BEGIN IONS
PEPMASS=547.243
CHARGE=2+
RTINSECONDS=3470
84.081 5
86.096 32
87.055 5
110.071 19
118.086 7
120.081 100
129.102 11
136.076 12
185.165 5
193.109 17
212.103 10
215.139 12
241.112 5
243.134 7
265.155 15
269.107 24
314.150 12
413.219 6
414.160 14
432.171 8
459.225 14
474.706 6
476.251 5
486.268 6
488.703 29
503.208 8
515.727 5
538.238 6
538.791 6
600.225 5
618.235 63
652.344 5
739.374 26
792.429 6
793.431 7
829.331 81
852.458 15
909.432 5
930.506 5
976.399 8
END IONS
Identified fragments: 118.09: y1 +V, 265.16: y2 +F, 476.25: y4 +PN, 269.11: b2 +HM, 432.17: b3 +Y, 503.21: b4 +A, 618.24: b5 +D, 829.33: b7 +PN, 976.40: b8 +F, 488.70: b8^2, 459.23: y4-NH3, 414.16: b3-H2O, 600.23: b5-H2O, 241.11: a2, 538.24: parent-H2O^2, 212.10: internal PN, 87.06: imm. N, 110.07: imm. H, 120.08: imm. F, 136.08: imm. Y
Likeliest peptide: HMYADPNFV (prob. 0.99)
Modified residues: none; Molecular formula: C50H68N12O14S; Explained intensity: 69%; Cleavages seen: 6 of 8; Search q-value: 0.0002; Observed mass: 1092.471 Da; Order taken from the database: H1-M2, P6-N7

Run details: Sample species: Homo sapiens. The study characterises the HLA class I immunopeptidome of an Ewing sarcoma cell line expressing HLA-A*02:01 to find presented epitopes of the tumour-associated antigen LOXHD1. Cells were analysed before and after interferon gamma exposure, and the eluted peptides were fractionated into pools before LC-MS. Protease digestion: not performed. Mass spectrometer: Orbitrap Fusion. Fragmentation method: HCD.